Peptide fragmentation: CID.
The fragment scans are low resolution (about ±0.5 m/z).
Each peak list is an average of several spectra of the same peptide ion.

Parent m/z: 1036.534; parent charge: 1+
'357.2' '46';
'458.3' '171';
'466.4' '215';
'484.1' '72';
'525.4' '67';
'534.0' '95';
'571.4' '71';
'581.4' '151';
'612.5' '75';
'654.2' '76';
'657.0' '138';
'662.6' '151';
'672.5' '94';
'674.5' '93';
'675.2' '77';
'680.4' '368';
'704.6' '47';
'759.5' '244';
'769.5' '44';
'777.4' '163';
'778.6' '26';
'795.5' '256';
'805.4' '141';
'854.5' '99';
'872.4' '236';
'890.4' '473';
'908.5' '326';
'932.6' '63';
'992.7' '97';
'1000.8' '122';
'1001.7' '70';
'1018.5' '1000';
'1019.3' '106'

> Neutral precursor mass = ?
1035.527 Da, i.e. (m/z − 1.00728) × 1.

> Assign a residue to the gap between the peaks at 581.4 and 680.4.
Here the gap is 99.0, a match for valine (V) with its residue mass of 99.1.

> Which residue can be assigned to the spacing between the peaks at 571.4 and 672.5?
It works out to 101.1, which fits threonine (T) (residue mass 101.0).

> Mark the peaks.
ion	m/z
y4	466.4
b5	571.4
y5	581.4
b6	672.5
y6	680.4
b7	759.5
y7-H2O	777.4
y7-H2O 13C	778.6
y7	795.5
b8-H2O	872.4
b8	890.4
precursor-H2O	1018.5

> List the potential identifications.
1. LKDVDTSMK	99%

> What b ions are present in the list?
b5, b6, b7 and b8.

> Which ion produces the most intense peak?
Assignment for m/z 1018.5: precursor-H2O, i.e. the whole peptide after loss of water.

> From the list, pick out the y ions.
y4, y5, y6 and y7.